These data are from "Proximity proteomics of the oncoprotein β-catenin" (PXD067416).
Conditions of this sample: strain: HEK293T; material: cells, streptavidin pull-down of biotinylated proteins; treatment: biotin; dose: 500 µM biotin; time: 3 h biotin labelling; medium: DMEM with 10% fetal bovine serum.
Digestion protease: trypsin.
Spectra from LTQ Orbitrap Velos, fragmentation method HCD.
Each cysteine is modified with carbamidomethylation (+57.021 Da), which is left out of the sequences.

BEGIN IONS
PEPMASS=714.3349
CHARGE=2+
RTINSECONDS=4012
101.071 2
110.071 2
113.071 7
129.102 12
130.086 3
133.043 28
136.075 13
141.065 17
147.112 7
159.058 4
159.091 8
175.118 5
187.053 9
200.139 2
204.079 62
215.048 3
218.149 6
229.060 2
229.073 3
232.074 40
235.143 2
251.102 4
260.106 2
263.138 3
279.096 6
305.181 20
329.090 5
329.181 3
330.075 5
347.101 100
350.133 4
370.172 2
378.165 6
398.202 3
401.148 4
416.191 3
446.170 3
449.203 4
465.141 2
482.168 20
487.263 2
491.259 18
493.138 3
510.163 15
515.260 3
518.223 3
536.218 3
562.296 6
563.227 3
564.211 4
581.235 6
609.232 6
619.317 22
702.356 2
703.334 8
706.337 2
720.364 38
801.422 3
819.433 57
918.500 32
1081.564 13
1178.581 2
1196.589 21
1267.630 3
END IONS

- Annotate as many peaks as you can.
  y1 +K 147.112
y2 +A 218.149
y3 +S 305.181
y4 +W 491.259
y5 +A 562.296
y6 +G 619.317
y7 +T 720.364
y8 +V 819.433
y9 +V 918.500
y10 +Y 1081.564
y11 +D 1196.589
y12 +A 1267.630
b2 +CA 232.074
b3 +D 347.101
b4 +Y 510.163
b5 +V 609.232
y1-H2O 129.102
y1-NH3 130.086
y2-H2O 200.139
y7-H2O 702.356
y7-NH3 703.334
y8-H2O 801.422
y11-H2O 1178.581
b3-H2O 329.090
a1 133.043
a2 204.079
a4 482.168
a5 581.235
YV-CO internal 235.143
DY-CO internal 251.102
YV internal 263.138
DY internal 279.096
VTGA internal 329.181
ADY internal 350.133
DYV internal 378.165
TGAW internal 416.191
ADYV internal 449.203
Imm-Y 136.075
Imm-W 159.091

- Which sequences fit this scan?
  CADYVVTGAWSAK
Match confidence: 99%